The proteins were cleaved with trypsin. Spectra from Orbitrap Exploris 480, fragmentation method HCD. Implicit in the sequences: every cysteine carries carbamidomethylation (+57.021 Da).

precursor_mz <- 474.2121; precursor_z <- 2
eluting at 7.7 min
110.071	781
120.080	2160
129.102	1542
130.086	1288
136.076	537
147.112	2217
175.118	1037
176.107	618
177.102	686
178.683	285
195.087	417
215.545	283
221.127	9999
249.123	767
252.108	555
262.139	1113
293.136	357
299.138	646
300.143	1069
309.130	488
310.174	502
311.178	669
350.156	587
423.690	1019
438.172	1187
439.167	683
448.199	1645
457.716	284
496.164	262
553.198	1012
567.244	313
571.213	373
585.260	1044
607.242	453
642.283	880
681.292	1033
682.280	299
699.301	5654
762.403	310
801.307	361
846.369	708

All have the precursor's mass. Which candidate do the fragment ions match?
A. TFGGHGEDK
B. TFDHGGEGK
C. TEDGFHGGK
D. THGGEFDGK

A = TFGGHGEDK. Per candidate, the matched b and y ions number 12 for A, 7 for B, 4 for C and 4 for D.

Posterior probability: 99%
Explained peaks:
imm. H: 110.071
imm. F: 120.080
y(1)-H2O: 129.102
y(1)-NH3: 130.086
y(1): 147.112
internal GH: 195.087
a(2): 221.127
b(2): 249.123
internal GGH: 252.108
y(2): 262.139
y(5) 2+: 293.136
internal GGHG: 309.130
y(7) 2+: 350.156
y(8) 2+: 423.690
y(4): 448.199
y(5)-H2O: 567.244
y(5): 585.260
y(6): 642.283
y(7)-H2O: 681.292
y(7)-NH3: 682.280
y(7): 699.301
b(8): 801.307
y(8): 846.369